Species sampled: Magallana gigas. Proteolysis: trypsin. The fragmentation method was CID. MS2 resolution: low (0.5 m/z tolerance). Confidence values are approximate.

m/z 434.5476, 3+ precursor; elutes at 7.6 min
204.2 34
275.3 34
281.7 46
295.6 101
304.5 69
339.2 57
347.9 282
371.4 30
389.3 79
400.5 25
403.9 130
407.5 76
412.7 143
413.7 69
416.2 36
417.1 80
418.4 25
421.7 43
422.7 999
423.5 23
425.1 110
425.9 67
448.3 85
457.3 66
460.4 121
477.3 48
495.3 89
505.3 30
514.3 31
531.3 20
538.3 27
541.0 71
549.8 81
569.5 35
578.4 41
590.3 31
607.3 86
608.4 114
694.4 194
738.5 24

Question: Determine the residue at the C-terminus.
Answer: That is lysine (K).

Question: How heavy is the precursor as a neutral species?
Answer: First m/z − 1.00728, then × 3: 1300.621 Da.

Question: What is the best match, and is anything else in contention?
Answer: HAGAGTLSM(ox)ANAGK
Estimated confidence: almost certain, 99%
Other contenders: none

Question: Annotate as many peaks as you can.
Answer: 204.2 (y2); 275.3 (y3); 389.3 (y4); 460.4 (y5); 607.3 (y6); 694.4 (y7); 347.9 (y7++); 495.3 (b6); 608.4 (b7); 421.7 (b9++); 457.3 (b10++); 514.3 (b11++); 549.8 (b12++); 578.4 (b13++); 477.3 (b6-H2O); 412.7 (b9-H2O++); 448.3 (b10-H2O++)

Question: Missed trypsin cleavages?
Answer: No.

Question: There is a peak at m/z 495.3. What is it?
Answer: At m/z 495.3 the ion is b6, which denotes the first 6 residues (HAGAGT), charge 1+.

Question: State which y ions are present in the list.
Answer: y2, y3, y4, y5, y6 and y7.

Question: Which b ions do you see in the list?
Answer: b6, b7, b9, b10, b11, b12 and b13.